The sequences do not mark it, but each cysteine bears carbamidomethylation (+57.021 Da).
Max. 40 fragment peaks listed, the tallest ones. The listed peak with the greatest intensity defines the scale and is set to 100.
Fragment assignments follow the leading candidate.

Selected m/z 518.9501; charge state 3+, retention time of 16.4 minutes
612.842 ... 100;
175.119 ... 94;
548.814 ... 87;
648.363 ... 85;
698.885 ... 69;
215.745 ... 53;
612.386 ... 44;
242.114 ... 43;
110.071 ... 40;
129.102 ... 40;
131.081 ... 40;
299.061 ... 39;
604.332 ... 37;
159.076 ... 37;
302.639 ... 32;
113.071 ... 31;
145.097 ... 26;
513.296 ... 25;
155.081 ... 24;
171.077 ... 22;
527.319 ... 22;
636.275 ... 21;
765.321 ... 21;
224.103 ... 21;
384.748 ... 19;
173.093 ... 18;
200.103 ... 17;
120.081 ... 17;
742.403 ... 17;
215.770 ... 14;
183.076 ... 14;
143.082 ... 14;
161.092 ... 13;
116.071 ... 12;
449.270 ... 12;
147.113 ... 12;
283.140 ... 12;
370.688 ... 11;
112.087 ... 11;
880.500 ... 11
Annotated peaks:
* 175.119 = y1+
* 612.386 = y6+
* 384.748 = y7++
* 449.270 = y8++
* 513.296 = y9++
* 548.814 = y10++
* 612.842 = y11++
* 648.363 = y12++
* 698.885 = y13++
* 742.403 = y14++
* 159.076 = b2+
* 880.500 = y8-NH3+
* 604.332 = y11-NH3++
* 242.114 = b3-H2O+
* 131.081 = a2+
* 143.082 = internal-AA
* 145.097 = internal-TA-CO
* 155.081 = internal-TA-H2O
* 173.093 = internal-TA
* 200.103 = internal-AQ
* 112.087 = Imm-R-NH3
Hits: {"ASTAQAQERPAAVVR": 0.99}
Mods: none
Explained intensity: 65%
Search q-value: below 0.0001
Source protein: Zinc finger CCCH domain-containing protein 14 (EmuJ_000772600, A0A068YD64)
Measured neutral mass: 1553.828 Da

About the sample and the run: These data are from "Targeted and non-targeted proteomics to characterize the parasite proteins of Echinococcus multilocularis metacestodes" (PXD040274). Source organism: Echinococcus multilocularis. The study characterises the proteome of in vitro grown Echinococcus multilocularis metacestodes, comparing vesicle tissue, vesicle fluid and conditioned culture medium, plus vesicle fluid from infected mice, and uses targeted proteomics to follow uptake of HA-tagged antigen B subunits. The sample: material: metacestode vesicle tissue; method: nanoLC C18, Q Exactive, data-dependent label-free. Cleavage enzyme: trypsin. Peptides were fragmented with HCD.